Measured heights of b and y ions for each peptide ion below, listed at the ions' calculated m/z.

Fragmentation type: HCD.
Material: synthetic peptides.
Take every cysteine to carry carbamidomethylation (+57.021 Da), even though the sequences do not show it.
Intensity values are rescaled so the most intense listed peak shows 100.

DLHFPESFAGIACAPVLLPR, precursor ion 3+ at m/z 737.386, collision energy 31
175.119,4 "y1"; 272.172,20 "y2"; 347.734,25 "y6(2+)"; 366.177,14 "b3"; 383.253,3 "y7(2+)"; 385.256,11 "y3"; 487.224,4 "b8(2+)"; 498.340,18 "y4"; 513.246,16 "b4"; 522.743,4 "b9(2+)";
551.254,12 "b10(2+)"; 597.408,7 "y5"; 607.796,5 "b11(2+)"; 694.461,100 "y6"; 739.341,3 "b6"; 765.498,31 "y7"; 826.373,5 "b7"; 925.529,57 "y8"; 973.441,8 "b8"; 996.566,43 "y9";
1044.479,9 "b9"; 1101.500,62 "b10"; 1109.650,2 "y10"; 1166.671,8 "y11"; 1214.584,11 "b11"; 1285.621,6 "b12"; 1445.652,2 "b13"; 1516.689,5 "b14"

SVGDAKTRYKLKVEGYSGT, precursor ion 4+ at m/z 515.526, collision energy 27
120.066,71 "y1"; 177.087,21 "y2"; 187.108,79 "b2"; 482.952,4 "b13(3+)"; 544.974,4 "b15(3+)"; 599.328,33 "b16(3+)"; 624.999,38 "y17(3+)"; 628.339,54 "b17(3+)"; 647.346,100 "b18(3+)"; 674.391,4 "b12(2+)";
723.925,4 "b13(2+)"

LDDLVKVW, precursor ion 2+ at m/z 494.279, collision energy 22
205.097,100 "y1"; 229.118,53 "b2"; 304.166,5 "y2"; 344.145,26 "b3"; 432.261,20 "y3"; 457.229,9 "b4"; 531.329,33 "y4"; 556.298,3 "b5"; 644.413,12 "y5"; 759.440,68 "y6";
783.461,35 "b7"; 874.467,31 "y7"

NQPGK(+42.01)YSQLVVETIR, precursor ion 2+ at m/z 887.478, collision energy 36
175.119,19 "y1"; 243.109,24 "b2"; 288.203,8 "y2"; 389.251,26 "y3"; 518.293,22 "y4"; 617.362,31 "y5"; 716.430,37 "y6"; 766.428,12 "y13(2+)"; 829.514,30 "y7"; 957.573,31 "y8";
1044.605,93 "y9"; 1207.668,100 "y10"; 1377.774,12 "y11"; 1434.795,31 "y12"; 1531.848,81 "y13"

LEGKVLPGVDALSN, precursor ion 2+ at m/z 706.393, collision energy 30
133.061,31 "y1"; 220.093,100 "y2"; 243.134,25 "b2"; 300.155,11 "b3"; 333.177,14 "y3"; 404.214,2 "y4"; 428.250,15 "b4"; 447.276,7 "b9(2+)"; 504.790,92 "b10(2+)"; 519.241,3 "y5";
527.319,35 "b5"; 540.308,44 "b11(2+)"; 596.850,5 "b12(2+)"; 640.403,98 "b6"; 737.456,5 "b7"; 772.384,83 "y8"; 794.477,9 "b8"; 885.468,7 "y9"; 893.545,23 "b9"; 1008.572,18 "b10";
1079.609,59 "b11"; 1169.652,8 "y12"; 1192.694,29 "b12"; 1279.726,2 "b13"

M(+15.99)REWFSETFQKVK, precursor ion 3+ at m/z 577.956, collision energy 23
147.113,97 "y1"; 246.181,21 "y2"; 310.136,13 "b4(2+)"; 325.205,19 "y5(2+)"; 374.276,25 "y3"; 375.729,75 "y6(2+)"; 383.671,27 "b5(2+)"; 427.187,60 "b6(2+)"; 433.186,16 "b3"; 440.250,29 "y7(2+)";
483.766,73 "y8(2+)"; 491.708,25 "b7(2+)"; 502.335,56 "y4"; 542.232,27 "b8(2+)"; 557.301,88 "y9(2+)"; 619.266,87 "b4"; 649.403,93 "y5"; 679.795,9 "b10(2+)"; 743.843,12 "b11(2+)"; 750.451,100 "y6";
766.334,93 "b5"; 793.377,92 "b12(2+)"; 853.366,36 "b6"; 879.493,52 "y7"; 966.525,69 "y8"; 982.409,43 "b7"; 1083.456,11 "b8"; 1230.525,7 "b9"

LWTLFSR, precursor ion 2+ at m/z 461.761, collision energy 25
175.119,2 "y1"; 262.151,2 "y2"; 300.171,28 "b2"; 401.218,4 "b3"; 405.219,3 "y6(2+)"; 409.219,11 "y3"; 522.303,14 "y4"; 623.351,100 "y5"; 809.430,11 "y6"

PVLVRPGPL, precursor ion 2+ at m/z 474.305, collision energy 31
132.102,2 "y1"; 197.128,24 "b2"; 229.155,3 "y2"; 310.213,5 "b3"; 383.229,5 "y4"; 539.330,5 "y5"; 565.382,3 "b5"; 638.398,26 "y6"; 719.456,2 "b7"; 751.482,100 "y7";
850.551,38 "y8"

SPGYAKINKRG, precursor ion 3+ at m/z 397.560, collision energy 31
185.092,7 "b2"; 242.114,1 "b3"; 294.185,2 "y5(2+)"; 358.232,6 "y6(2+)"; 360.235,3 "y3"; 393.751,19 "y7(2+)"; 474.278,19 "y4"; 475.283,22 "y8(2+)"; 503.793,100 "y9(2+)"; 552.320,31 "y10(2+)";
587.362,18 "y5"; 715.457,6 "y6"; 786.494,8 "y7"; 1006.579,2 "y9"

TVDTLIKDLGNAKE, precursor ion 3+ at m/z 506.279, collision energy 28
148.060,18 "y1"; 201.123,38 "b2"; 276.155,8 "y2"; 316.150,6 "b3"; 347.193,3 "y3"; 417.198,2 "b4"; 437.735,5 "y8(2+)"; 461.235,2 "y4"; 494.277,8 "y9(2+)"; 518.257,8 "y5";
550.819,7 "y10(2+)"; 601.343,14 "y11(2+)"; 631.341,4 "y6"; 658.856,100 "y12(2+)"; 708.391,10 "y13(2+)"; 746.368,5 "y7"; 874.463,7 "y8"; 987.547,3 "y9"

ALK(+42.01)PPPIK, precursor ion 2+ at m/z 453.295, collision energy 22
147.113,3 "y1"; 185.128,10 "b2"; 355.234,51 "b3"; 357.250,3 "y3"; 361.234,39 "y6(2+)"; 417.776,6 "y7(2+)"; 454.302,6 "y4"; 551.355,100 "y5"; 721.461,23 "y6"; 759.476,2 "b7"

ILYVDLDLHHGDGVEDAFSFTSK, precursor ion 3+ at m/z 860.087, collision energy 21
227.175,60 "b2"; 390.239,20 "b3"; 1045.477,40 "y19(2+)"; 1095.011,40 "y20(2+)"; 1176.543,100 "y21(2+)"